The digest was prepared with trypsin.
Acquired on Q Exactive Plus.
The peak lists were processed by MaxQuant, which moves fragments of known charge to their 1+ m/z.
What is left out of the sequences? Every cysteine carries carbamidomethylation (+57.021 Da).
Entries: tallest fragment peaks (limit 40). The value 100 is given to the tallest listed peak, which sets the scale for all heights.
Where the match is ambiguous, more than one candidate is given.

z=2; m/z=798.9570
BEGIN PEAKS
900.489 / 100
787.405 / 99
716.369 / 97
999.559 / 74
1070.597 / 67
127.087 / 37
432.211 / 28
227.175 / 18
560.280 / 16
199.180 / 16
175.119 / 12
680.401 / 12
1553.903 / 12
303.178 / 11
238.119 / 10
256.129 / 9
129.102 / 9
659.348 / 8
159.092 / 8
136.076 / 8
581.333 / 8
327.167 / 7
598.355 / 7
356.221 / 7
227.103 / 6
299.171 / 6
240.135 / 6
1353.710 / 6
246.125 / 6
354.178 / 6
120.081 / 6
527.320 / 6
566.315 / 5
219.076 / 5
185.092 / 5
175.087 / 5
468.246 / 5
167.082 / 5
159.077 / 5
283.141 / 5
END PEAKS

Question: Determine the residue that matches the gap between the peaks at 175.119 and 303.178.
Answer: The separation is 128.059, consistent with glutamine (Q) at residue mass 128.059.

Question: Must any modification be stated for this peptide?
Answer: Yes, it carries carbamylation on K4.

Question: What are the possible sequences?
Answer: LLEK(+43.01)AVLAGVQEQR (prob. 90%)

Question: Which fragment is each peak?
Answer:
  175.119 y1
  199.180 a2
  227.175 b2
  303.178 y2
  356.221 b3
  527.320 b4
  560.280 y4
  581.333 b5-17
  598.355 b5
  659.348 y5
  680.401 b6-17
  716.369 y6
  787.405 y7
  900.489 y8
  999.559 y9
  1070.597 y10
  1353.710 y12-17

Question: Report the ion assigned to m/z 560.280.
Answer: The peak at m/z 560.280 is assigned to y4, which represents the last 4 residues (QEQR), charge 1+.

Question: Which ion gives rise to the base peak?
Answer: It is y8 at m/z 900.489: the last 8 residues (LAGVQEQR), charge 1+.